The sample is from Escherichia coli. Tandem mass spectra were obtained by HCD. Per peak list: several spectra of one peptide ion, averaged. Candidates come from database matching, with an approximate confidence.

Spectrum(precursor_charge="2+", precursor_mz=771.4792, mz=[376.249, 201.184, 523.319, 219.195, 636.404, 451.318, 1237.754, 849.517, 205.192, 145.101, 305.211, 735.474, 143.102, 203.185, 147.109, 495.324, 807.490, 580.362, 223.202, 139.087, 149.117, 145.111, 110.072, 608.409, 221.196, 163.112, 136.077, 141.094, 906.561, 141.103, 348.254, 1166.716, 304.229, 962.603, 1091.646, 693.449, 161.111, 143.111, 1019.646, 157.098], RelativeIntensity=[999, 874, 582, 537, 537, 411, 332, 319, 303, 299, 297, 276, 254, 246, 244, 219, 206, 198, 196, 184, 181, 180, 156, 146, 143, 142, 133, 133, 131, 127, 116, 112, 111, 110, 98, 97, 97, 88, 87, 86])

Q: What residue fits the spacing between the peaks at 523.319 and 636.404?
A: The spacing comes out at 113.085. That corresponds to leucine or isoleucine (L/I), residue mass 113.084.

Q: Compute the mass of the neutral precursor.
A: 1540.944 Da, from (m/z − 1.00728) × 2.

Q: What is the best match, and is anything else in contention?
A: [+304.2054]-AFLVNIEK[+304.2054]
P(correct): 0.99
Other contenders: none

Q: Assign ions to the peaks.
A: 305.211 -> whole tag | 348.254 -> a1 | 376.249 -> b1 | 451.318 -> y1 | 495.324 -> a2 | 523.319 -> b2 | 580.362 -> y2 | 608.409 -> a3 | 636.404 -> b3 | 693.449 -> y3 | 735.474 -> b4 | 807.490 -> y4 | 849.517 -> b5 | 906.561 -> y5 | 962.603 -> b6 | 1019.646 -> y6 | 1091.646 -> b7 | 1166.716 -> y7

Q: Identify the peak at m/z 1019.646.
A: The ion at m/z 1019.646 is y6, corresponding to the last 6 residues (LVNIEK), charge 1+.

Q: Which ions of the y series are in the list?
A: y1, y2, y3, y4, y5, y6 and y7.

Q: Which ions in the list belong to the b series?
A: b1, b2, b3, b4, b5, b6 and b7.